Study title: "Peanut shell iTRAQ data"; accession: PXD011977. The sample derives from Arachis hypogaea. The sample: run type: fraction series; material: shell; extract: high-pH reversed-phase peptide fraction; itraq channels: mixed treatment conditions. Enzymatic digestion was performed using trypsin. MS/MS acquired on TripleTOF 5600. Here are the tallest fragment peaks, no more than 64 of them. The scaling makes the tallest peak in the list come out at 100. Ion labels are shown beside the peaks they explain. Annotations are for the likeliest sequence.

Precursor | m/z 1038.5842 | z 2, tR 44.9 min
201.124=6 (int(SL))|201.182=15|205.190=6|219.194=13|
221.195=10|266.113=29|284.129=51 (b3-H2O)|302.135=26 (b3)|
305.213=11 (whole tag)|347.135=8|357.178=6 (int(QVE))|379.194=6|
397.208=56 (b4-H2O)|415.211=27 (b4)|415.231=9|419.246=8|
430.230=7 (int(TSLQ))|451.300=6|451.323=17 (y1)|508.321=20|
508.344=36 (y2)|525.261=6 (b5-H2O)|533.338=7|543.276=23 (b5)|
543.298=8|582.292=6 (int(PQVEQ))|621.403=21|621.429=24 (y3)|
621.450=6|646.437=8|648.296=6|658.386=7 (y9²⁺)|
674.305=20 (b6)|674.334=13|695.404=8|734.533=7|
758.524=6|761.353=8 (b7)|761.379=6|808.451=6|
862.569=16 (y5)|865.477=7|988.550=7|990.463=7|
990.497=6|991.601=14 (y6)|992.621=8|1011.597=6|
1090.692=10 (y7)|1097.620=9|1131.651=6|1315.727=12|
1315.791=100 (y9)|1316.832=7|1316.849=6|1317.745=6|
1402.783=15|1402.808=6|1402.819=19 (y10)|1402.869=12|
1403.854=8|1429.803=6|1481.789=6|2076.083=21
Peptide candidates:
1. [Acetyl]-ATSLQMSPQVEQILGK[iTRAQ8plex], 0.99
Theoretical neutral mass: 2075.1239 Da; Precursor mass error: +14.4 ppm; Explained intensity: 56%; Cleavages seen: 11 of 15; Residues whose order the peaks leave open: A1-S3, P8-Q9, Q12-I13